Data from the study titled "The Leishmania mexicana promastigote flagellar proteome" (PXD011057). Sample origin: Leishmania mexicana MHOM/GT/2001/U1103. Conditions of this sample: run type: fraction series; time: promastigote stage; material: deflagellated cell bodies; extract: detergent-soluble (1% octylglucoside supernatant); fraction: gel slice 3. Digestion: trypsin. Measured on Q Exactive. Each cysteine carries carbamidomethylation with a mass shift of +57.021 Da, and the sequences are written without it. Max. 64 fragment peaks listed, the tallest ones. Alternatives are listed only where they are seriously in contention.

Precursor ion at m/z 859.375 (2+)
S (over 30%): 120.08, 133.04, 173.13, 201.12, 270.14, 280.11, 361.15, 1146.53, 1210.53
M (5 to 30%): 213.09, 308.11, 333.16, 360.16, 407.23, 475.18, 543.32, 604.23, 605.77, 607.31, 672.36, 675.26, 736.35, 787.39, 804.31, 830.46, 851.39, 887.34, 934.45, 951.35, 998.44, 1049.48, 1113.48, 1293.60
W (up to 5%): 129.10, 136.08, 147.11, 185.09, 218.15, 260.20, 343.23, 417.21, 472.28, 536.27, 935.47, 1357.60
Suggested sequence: SLCFPDFDEAEM[Oxidation]LK (confidence 99%)
Modified residues: oxidation on M12
Monoisotopic mass: 1716.7375 Da
Explained intensity: 87%
Cleavages seen: 12 of 13
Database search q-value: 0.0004
Neutral mass: 1716.735 Da
Order not shown by the fragments: S1-L2
Matched peaks:
C(cam) immonium	133.04
y10-CH4SO	1146.53
b3	361.15
internal CF-CO	280.11
a2	173.13
y10	1210.53
F immonium	120.08
b2	201.12
internal PDFD	475.18
internal PD	213.09
y11-CH4SO	1293.60
y3	407.23
y8	998.44
internal PDFDE	604.23
y5	607.31
y5-CH4SO	543.32
y10^2	605.77
y8-CH4SO	934.45
y6-CH4SO	672.36
y9	1113.48
y9-CH4SO	1049.48
y6	736.35
internal PDFDEA	675.26
internal FPD	360.16
y7	851.39
a3	333.16
internal CF	308.11
y4	536.27
y11	1357.60
y1-H2O	129.10
y1	147.11
y3-CH4SO	343.23
y4-CH4SO	472.28
internal PD-CO	185.09
y2	260.20